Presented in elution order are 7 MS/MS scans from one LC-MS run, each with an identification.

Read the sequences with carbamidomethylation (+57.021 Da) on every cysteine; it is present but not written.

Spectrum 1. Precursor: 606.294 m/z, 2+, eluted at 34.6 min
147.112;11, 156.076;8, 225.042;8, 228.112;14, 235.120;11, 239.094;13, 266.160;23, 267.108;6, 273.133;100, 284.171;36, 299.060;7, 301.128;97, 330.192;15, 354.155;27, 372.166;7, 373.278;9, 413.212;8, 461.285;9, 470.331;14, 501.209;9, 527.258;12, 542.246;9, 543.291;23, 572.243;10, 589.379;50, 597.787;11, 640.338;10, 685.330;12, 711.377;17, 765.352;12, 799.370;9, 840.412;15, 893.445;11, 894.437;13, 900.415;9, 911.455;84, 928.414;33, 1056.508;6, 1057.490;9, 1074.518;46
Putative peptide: HYAEALNEHK, 0.99
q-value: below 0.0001
Interpreted peaks: y1 at 147.112 | y2-H2O at 266.160 | internal-EH at 267.108 | a2 at 273.133 | y2 at 284.171 | b2 at 301.128 | b3-H2O at 354.155 | b3 at 372.166 | y3 at 413.212 | b4 at 501.209 | y4 at 527.258 | b5 at 572.243 | y5 at 640.338 | b6 at 685.330 | y6 at 711.377 | b7 at 799.370 | y7 at 840.412 | y8-H2O at 893.445 | y8-NH3 at 894.437 | a8 at 900.415 | y8 at 911.455 | b8 at 928.414 | y9-H2O at 1056.508 | y9-NH3 at 1057.490 | y9 at 1074.518

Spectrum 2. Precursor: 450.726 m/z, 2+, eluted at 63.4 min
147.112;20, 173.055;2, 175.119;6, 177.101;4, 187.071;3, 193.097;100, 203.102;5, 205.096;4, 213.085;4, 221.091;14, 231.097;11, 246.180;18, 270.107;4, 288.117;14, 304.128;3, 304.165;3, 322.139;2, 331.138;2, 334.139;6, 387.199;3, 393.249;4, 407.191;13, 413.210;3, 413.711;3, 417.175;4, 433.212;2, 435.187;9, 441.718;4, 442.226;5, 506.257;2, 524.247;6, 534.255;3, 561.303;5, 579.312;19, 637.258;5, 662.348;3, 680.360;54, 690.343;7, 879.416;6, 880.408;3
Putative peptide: GYTEGFVK, 0.99
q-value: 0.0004
Interpreted peaks: y1 at 147.112 | internal-GF-CO at 177.101 | internal-EG at 187.071 | a2 at 193.097 | internal-TE-CO at 203.102 | internal-GF at 205.096 | internal-TE-H2O at 213.085 | b2 at 221.091 | internal-TE at 231.097 | y2 at 246.180 | internal-TEG-H2O at 270.107 | internal-TEG at 288.117 | b3-H2O at 304.128 | internal-GFV at 304.165 | b3 at 322.139 | internal-EGF at 334.139 | y3 at 393.249 | y7-H2O 2+ at 413.210 | internal-TEGF at 435.187 | parent-H2O 2+ at 441.718 | y5-H2O at 561.303 | y5 at 579.312 | b6-H2O at 637.258 | y6-H2O at 662.348 | y6 at 680.360

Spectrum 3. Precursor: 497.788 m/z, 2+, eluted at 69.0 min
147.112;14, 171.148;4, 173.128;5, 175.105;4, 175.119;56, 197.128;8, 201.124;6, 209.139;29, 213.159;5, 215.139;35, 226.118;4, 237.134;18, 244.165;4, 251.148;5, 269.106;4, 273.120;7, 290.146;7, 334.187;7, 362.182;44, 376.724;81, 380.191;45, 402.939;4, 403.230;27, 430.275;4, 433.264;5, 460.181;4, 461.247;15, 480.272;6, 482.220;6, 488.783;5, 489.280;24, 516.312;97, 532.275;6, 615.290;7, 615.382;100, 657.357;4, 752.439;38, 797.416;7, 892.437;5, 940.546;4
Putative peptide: EIHVLLDR, 0.85; else EIHVILDR, 0.10
The sequence fits with Ile and with Leu.
Interpreted peaks, taking the likeliest candidate: y1 at 175.119 | internal-HV-CO at 209.139 | internal-VL at 213.159 | a2 at 215.139 | internal-HV at 237.134 | internal-IH at 251.148 | y2-NH3 at 273.120 | y2 at 290.146 | b3-H2O at 362.182 | y6 2+ at 376.724 | b3 at 380.191 | y3 at 403.230 | y7 2+ at 433.264 | b4-H2O at 461.247 | parent-H2O 2+ at 488.783 | y4 at 516.312 | y5 at 615.382 | y6 at 752.439

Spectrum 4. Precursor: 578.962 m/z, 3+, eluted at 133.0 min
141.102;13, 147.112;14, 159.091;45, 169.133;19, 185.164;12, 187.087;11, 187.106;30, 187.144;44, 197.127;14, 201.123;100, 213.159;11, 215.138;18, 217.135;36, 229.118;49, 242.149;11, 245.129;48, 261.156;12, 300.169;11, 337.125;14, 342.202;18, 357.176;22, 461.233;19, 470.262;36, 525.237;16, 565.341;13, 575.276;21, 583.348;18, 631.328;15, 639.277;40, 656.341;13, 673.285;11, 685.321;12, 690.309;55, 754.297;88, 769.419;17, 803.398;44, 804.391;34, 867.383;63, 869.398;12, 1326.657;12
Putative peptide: QIDILWVIDNSGSM[Oxidation]K, 0.99
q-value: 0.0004
Interpreted peaks: y1 at 147.112 | immonium W at 159.091 | b2 at 242.149 | internal-IDI at 342.202 | b3 at 357.176 | y5-CH4SO at 461.233 | b4 at 470.262 | y5 at 525.237 | b5-H2O at 565.341 | y6-CH4SO at 575.276 | b5 at 583.348 | y6 at 639.277 | y7 at 754.297 | b6 at 769.419 | y8 at 867.383

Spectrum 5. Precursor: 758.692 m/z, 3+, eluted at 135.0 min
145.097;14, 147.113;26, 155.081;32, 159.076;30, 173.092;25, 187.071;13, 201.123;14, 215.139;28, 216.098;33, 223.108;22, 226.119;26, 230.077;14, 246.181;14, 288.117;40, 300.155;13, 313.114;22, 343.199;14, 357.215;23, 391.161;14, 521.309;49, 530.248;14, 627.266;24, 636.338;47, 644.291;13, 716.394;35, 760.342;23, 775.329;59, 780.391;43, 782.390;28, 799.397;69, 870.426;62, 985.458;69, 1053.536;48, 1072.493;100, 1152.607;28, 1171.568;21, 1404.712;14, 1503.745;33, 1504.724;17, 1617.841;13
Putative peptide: TGELENMLSQVSDAYDFQVK, 0.99
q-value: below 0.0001
Interpreted peaks: y1 at 147.113 | b2 at 159.076 | internal-GE at 187.071 | internal-LS at 201.123 | internal-SQ at 216.098 | y2 at 246.181 | b3 at 288.117 | internal-GEL at 300.155 | y3-NH3 at 357.215 | internal-DFQ at 391.161 | y4 at 521.309 | b5 at 530.248 | b6-NH3 at 627.266 | y5 at 636.338 | b6 at 644.291 | b7 at 775.329 | y6 at 799.397 | y7 at 870.426 | y8 at 985.458 | y9 at 1072.493 | y10 at 1171.568

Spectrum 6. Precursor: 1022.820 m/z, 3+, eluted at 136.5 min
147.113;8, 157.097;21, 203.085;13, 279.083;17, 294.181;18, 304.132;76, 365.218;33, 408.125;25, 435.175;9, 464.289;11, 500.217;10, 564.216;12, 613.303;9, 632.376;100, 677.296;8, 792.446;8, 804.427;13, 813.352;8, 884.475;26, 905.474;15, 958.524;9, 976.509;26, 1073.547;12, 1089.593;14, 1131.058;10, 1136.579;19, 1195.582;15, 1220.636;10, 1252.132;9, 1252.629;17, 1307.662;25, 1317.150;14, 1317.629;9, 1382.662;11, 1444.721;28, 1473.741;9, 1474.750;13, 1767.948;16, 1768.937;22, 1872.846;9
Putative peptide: GVM[Oxidation]MELEDCAFPLLHSMIATGDPAVAFK, 0.95
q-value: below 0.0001
Interpreted peaks: y1 at 147.113 | b2 at 157.097 | internal-M[Oxidation]M at 279.083 | y2 at 294.181 | b3 at 304.132 | y3 at 365.218 | internal-M[Oxidation]ME at 408.125 | b4 at 435.175 | y4 at 464.289 | b5-CH4SO at 500.217 | b5 at 564.216 | b6-CH4SO at 613.303 | y6 at 632.376 | b6 at 677.296 | y8 at 804.427 | y17 2+ at 884.475 | y9 at 905.474 | y10 at 976.509 | y20 2+ at 1073.547 | y11 at 1089.593 | y21 2+ at 1131.058 | y22 2+ at 1195.582 | y12 at 1220.636 | y23 2+ at 1252.132 | y23 2+ M+1 at 1252.629 | y13 at 1307.662 | y14 at 1444.721 | y17 at 1767.948 | y17 M+1 at 1768.937

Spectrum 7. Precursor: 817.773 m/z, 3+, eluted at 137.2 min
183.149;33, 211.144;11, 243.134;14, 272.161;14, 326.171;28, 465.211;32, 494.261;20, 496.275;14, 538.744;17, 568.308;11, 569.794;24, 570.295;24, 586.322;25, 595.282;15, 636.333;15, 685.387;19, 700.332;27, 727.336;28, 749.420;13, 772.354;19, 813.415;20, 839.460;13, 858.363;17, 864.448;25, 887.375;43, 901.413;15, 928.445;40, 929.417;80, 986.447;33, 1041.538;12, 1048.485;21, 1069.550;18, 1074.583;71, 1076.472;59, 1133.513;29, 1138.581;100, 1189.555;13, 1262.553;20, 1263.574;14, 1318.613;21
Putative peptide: SAISQVVTAETLLPIDLGM[Oxidation]TTFK, 0.90
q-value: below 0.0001
Interpreted peaks: b3 at 272.161 | internal-PID at 326.171 | y4 at 496.275 | b6-H2O at 568.308 | y10 2+ at 569.794 | y10 2+ M+1 at 570.295 | b6 at 586.322 | y6-CH4SO at 636.333 | b7 at 685.387 | y6 at 700.332 | y7-CH4SO at 749.420 | y7 at 813.415 | b9-H2O at 839.460 | y8-CH4SO at 864.448 | y8 at 928.445 | y9 at 1041.538 | b11-H2O at 1069.550 | y10-CH4SO at 1074.583 | y10 at 1138.581
Apparently also in the isolation window: RPGDTAEMAFLEFVDYDFEAK, 3+, precursor 817.71. Ions: y4 at 494.261 | b7 at 727.336 | y6 at 772.354 | y7 at 887.375 | b9 at 929.417 | y8 at 986.447 | y9 at 1133.513 | y10 at 1262.553 | b12 at 1318.613

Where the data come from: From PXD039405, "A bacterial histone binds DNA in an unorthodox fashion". Whole cell extracts or sucrose-gradient fractions digested with LysC/trypsin (iST PreOmics kit); nano-LC C18 with DMSO/formic acid gradients; data-dependent positive mode on Q Exactive (HCD) or LTQ Orbitrap Velos (CID); MaxQuant label-free quantification. Conditions of this sample: organism: Bdellovibrio bacteriovorus; material: cells; extract: whole cell extract; method: Q Exactive, HCD, 120 min gradient. Protein digestion was performed with trypsin. Fragmentation type: HCD.